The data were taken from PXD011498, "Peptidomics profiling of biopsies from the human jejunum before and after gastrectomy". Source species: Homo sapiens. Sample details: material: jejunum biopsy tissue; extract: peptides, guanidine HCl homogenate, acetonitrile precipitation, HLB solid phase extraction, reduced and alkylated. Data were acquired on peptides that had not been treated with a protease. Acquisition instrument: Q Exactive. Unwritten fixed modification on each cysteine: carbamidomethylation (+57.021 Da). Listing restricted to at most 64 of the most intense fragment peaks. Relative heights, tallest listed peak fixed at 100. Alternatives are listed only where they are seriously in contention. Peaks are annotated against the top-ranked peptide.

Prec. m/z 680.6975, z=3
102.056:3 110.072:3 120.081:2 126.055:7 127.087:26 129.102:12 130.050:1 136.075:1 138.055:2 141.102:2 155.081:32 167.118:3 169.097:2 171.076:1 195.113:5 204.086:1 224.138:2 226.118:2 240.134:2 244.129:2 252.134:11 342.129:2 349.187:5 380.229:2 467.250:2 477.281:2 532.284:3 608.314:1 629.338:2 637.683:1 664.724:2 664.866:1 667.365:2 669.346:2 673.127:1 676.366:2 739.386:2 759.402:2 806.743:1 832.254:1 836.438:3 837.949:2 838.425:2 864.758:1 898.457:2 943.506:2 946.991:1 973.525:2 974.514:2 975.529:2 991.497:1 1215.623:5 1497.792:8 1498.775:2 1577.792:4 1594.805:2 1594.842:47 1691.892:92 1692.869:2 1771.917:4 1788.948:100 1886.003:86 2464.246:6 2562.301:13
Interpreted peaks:
a2: 127.087
y1-NH3: 130.050
b2: 155.081
internal-PP-CO: 167.118
internal-PP: 195.113
a3: 224.138
y2-H2O: 226.118
y2: 244.129
b3: 252.134
b4: 349.187
internal-PPGK: 380.229
y9++: 467.250
internal-PPPGK: 477.281
y12++: 608.314
y19+++: 629.338
y7: 739.386
y8: 836.438
y19++: 943.506
y12: 1215.623
y15: 1497.792
y16: 1594.842
y17: 1691.892
y18-NH3: 1771.917
y18: 1788.948
y19: 1886.003
Sequence: GPPPPPPGKPQGPPPQGGRPQ
P(correct): 0.99
Modified residues: none | Formula: C92H142N28O25 | Calculated mass: 2039.0701 Da | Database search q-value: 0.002 | Precursor neutral mass: 2039.071 Da | Order not fixed by the main ion series: G1-P2, P7-K9, P10-G12, P15-R19, P20-Q21